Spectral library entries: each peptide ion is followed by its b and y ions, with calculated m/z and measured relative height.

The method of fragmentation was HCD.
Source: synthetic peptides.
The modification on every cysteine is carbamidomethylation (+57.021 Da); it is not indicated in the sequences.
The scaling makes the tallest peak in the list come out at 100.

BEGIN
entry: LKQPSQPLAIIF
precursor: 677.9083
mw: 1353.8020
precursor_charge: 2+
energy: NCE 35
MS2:
{166.086, 50} y1
{242.186, 35} b2
{279.170, 77} y2
{341.698, 7} b6^2+
{370.245, 39} b3
{390.224, 25} b7^2+
{446.766, 14} b8^2+
{467.298, 4} b4
{482.285, 24} b9^2+
{538.827, 3} b10^2+
{673.428, 3} y6
{682.388, 49} b6
{779.441, 6} b7
{892.525, 14} b8
{963.562, 100} b9
{1076.646, 51} b10
{1189.730, 2} b11
END

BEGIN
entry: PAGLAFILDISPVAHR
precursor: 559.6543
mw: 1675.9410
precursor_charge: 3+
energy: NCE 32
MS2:
{169.097, 7} b2
{175.119, 12} y1
{226.119, 11} b3
{290.172, 33} y5^2+
{312.178, 5} y2
{333.688, 14} y6^2+
{339.203, 16} b4
{383.215, 18} y3
{390.230, 3} y7^2+
{410.240, 24} b5
{447.743, 2} y8^2+
{482.283, 14} y4
{504.285, 4} y9^2+
{557.308, 68} b6
{560.827, 3} y10^2+
{579.336, 100} y5
{666.368, 73} y6
{670.392, 42} b7
{754.933, 2} y14^2+
{779.452, 24} y7
{783.476, 5} b8
{790.451, 3} y15^2+
{894.479, 44} y8
{898.503, 40} b9
{1007.563, 20} y9
{1011.587, 2} b10
{1120.647, 5} y10
END

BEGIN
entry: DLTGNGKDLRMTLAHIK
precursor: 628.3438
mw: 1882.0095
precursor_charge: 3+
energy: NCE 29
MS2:
{147.113, 73} y1
{229.118, 43} b2
{260.197, 24} y2
{330.166, 14} b3
{541.829, 100} y9^2+
{691.900, 33} y12^2+
{743.888, 16} b14^2+
{748.922, 19} y13^2+
{777.433, 41} y14^2+
{801.374, 35} b8
{812.417, 35} b15^2+
{827.956, 96} y15^2+
{868.959, 10} b16^2+
END

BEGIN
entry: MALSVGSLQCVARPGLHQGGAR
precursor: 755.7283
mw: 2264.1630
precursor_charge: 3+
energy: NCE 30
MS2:
{175.119, 5} y1
{203.085, 32} b2
{313.162, 2} y6^2+
{316.169, 12} b3
{403.201, 5} b4
{502.269, 2} b5
{524.792, 2} y10^2+
{560.310, 3} y11^2+
{609.844, 2} y12^2+
{646.323, 2} b7
{689.860, 5} y13^2+
{753.889, 11} y14^2+
{810.431, 9} y15^2+
{853.947, 17} y16^2+
{882.458, 100} y17^2+
{892.475, 4} y9
{931.992, 31} y18^2+
{975.508, 62} y19^2+
{1032.050, 20} y20^2+
{1067.569, 7} y21^2+
END

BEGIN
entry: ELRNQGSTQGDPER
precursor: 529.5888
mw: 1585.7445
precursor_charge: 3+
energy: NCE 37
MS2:
{175.119, 16} y1
{201.111, 6} y3^2+
{243.134, 1} b2
{258.624, 1} y4^2+
{287.135, 1} y5^2+
{304.162, 3} y2
{321.172, 1} b5^2+
{349.683, 1} b6^2+
{351.164, 1} y6^2+
{399.235, 3} b3
{401.214, 100} y3
{401.688, 1} y7^2+
{513.278, 5} b4
{516.241, 3} y4
{573.263, 27} y5
{641.337, 3} b5
{672.816, 1} y12^2+
{698.358, 11} b6
{701.321, 12} y6
{729.358, 1} y13^2+
{785.390, 7} b7
{802.369, 7} y7
{886.438, 2} b8
{889.401, 1} y8
{946.422, 1} y9
{1186.545, 1} b11
END

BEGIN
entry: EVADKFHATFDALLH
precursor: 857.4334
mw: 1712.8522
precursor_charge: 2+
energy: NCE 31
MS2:
{156.077, 100} y1
{229.118, 7} b2
{269.161, 29} y2
{300.155, 2} b3
{382.245, 3} y3
{415.182, 3} b4
{453.282, 8} y4
{500.248, 1} b9^2+
{512.764, 1} y9^2+
{543.277, 3} b5
{568.309, 3} y5
{573.783, 1} b10^2+
{586.298, 1} y10^2+
{631.296, 6} b11^2+
{650.346, 6} y11^2+
{666.815, 7} b12^2+
{690.346, 8} b6
{707.859, 3} y12^2+
{715.377, 3} y6
{723.357, 4} b13^2+
{743.378, 6} y13^2+
{779.899, 2} b14^2+
{792.912, 1} y14^2+
{816.425, 5} y7
{827.405, 6} b7
{887.462, 9} y8
{898.442, 4} b8
{999.489, 2} b9
{1024.521, 12} y9
{1146.558, 4} b10
{1171.589, 7} y10
{1261.585, 6} b11
{1299.684, 1} y11
{1332.622, 5} b12
{1414.711, 1} y12
{1445.706, 11} b13
{1485.749, 1} y13
{1558.790, 12} b14
END

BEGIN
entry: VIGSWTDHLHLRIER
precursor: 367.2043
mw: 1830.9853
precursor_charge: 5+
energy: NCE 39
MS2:
{175.119, 100} y1
{213.160, 17} b2
{275.168, 4} y6^3+
{287.177, 5} y4^2+
{304.162, 12} y2
{343.719, 25} y5^2+
{358.549, 28} y8^3+
{396.891, 4} y9^3+
{412.248, 68} y6^2+
{417.246, 32} y3
{468.791, 94} y7^2+
{537.320, 73} y8^2+
{573.347, 4} y4
{594.833, 13} y9^2+
{645.357, 10} y10^2+
{686.431, 7} y5
{738.397, 4} y11^2+
{823.490, 7} y6
END

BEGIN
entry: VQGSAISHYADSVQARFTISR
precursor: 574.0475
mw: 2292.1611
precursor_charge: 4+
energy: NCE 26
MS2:
{175.119, 1} y1
{228.134, 19} b2
{285.156, 1} b3
{372.188, 1} b4
{390.704, 1} b8^2+
{472.235, 1} b9^2+
{489.778, 1} y8^2+
{505.263, 1} y13^3+
{539.312, 1} y9^2+
{550.950, 3} y14^3+
{556.309, 1} b6
{579.960, 6} y15^3+
{582.828, 5} y10^2+
{617.655, 4} y16^3+
{623.351, 1} y5
{640.341, 2} y11^2+
{641.334, 4} y17^3+
{670.345, 5} y18^3+
{675.860, 5} y12^2+
{678.013, 1} b19^3+
{689.352, 100} y19^3+
{732.038, 12} y20^3+
{757.392, 5} y13^2+
{825.921, 2} y14^2+
{869.437, 4} y15^2+
{925.979, 1} y16^2+
END

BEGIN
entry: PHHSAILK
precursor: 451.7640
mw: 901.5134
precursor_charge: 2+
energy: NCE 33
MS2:
{147.113, 54} y1
{235.119, 100} b2
{260.197, 31} y2
{265.627, 7} b5^2+
{322.169, 5} b6^2+
{334.708, 11} y6^2+
{372.178, 13} b3
{403.238, 82} y7^2+
{444.318, 10} y4
{530.247, 24} b5
{531.350, 28} y5
{643.331, 33} b6
{668.409, 92} y6
{756.415, 9} b7
{805.468, 16} y7
END

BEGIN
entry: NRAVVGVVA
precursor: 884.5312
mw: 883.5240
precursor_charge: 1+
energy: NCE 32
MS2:
{189.123, 22} y2
{271.151, 100} b2
{342.188, 33} b3
{441.257, 46} b4
{540.325, 34} b5
{597.347, 34} b6
{696.415, 88} b7
{795.484, 100} b8
END

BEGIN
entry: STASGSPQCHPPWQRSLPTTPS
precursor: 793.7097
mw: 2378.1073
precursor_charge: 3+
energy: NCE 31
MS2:
{189.087, 21} b2
{203.103, 100} y2
{260.124, 3} b3
{304.150, 6} y3
{347.156, 7} b4
{502.251, 9} y5
{683.859, 10} y12^2+
{752.389, 2} y13^2+
{896.433, 2} y15^2+
{939.439, 14} b17^2+
{944.960, 40} y16^2+
{988.476, 11} y17^2+
{1013.411, 8} b10
{1016.987, 27} y18^2+
{1038.489, 10} b19^2+
{1060.503, 38} y19^2+
{1089.013, 23} b20^2+
{1096.021, 28} y20^2+
{1269.659, 6} y11
{1366.711, 24} y12
END

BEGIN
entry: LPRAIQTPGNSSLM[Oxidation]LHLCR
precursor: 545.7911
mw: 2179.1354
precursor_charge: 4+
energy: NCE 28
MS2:
{175.119, 4} y1
{211.144, 2} b2
{276.187, 1} b5^2+
{293.150, 1} y4^2+
{335.150, 4} y2
{340.216, 14} b6^2+
{390.740, 11} b7^2+
{423.210, 2} y6^2+
{438.282, 2} b4
{448.234, 6} y3
{467.564, 82} y12^3+
{479.752, 2} y7^2+
{501.247, 6} y13^3+
{523.268, 6} y8^2+
{551.366, 11} b5
{566.784, 8} y9^2+
{585.293, 10} y4
{623.805, 11} y10^2+
{652.316, 25} y11^2+
{657.340, 2} y17^3+
{668.373, 3} b13^2+
{669.349, 16} b18^3+
{679.425, 24} b6
{689.691, 6} y18^3+
{698.377, 5} y5
{700.842, 100} y12^2+
{751.366, 12} y13^2+
{780.473, 31} b7
{845.412, 3} y6
{1045.528, 2} y8
{1132.560, 1} y9
END